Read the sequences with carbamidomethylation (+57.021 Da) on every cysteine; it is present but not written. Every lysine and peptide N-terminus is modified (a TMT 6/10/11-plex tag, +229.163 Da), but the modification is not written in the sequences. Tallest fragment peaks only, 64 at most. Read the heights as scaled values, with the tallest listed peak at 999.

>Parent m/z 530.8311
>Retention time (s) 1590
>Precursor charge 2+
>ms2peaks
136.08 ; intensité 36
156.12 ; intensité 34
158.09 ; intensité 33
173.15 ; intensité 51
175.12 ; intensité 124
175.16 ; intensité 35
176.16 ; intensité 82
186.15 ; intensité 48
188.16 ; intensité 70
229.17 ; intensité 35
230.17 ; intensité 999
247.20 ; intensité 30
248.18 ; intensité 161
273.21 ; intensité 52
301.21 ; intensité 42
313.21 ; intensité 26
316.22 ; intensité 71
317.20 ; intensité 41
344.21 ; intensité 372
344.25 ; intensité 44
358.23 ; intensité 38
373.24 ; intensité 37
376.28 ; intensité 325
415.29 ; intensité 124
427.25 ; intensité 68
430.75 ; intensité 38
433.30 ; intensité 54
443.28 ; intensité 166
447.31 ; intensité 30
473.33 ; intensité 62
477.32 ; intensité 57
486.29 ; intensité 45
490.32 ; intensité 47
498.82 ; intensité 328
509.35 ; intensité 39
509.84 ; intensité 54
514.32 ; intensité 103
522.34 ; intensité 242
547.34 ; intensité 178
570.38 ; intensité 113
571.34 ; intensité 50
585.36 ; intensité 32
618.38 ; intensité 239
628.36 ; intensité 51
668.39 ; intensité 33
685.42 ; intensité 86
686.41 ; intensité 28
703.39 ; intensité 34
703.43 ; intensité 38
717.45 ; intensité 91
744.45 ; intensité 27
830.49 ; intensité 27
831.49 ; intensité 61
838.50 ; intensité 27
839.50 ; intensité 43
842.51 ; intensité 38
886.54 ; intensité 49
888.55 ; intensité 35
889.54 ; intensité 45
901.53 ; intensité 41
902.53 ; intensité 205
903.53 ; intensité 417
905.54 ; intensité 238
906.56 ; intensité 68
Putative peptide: NVAGGGK (99%)
Mods: only the fixed ones
Mass error: +3.2 ppm
Intensity explained: 44%
Cleavages seen: 6 of 6
Source protein: Periaxin (Prx, O55103)
Protein positions: 33-39
Residues whose order the peaks leave open: none
Explained peaks: 230.17 (tag ion); 316.22 (a1); 344.21 (b1); 376.28 (y1); 415.29 (a2); 433.30 (y2); 443.28 (b2); 490.32 (y3); 514.32 (b3); 547.34 (y4); 571.34 (b4); 618.38 (y5); 628.36 (b5); 717.45 (y6)

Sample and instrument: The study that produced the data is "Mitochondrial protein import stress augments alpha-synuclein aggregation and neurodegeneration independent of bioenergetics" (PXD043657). Taxonomy: Mus musculus. Sample conditions: material: spinal cord, Triton X-100 insoluble fraction; extract: 0.5% Triton X-100 insoluble fraction. Proteins were subjected to digestion with trypsin. MS/MS acquired on Orbitrap Fusion Lumos.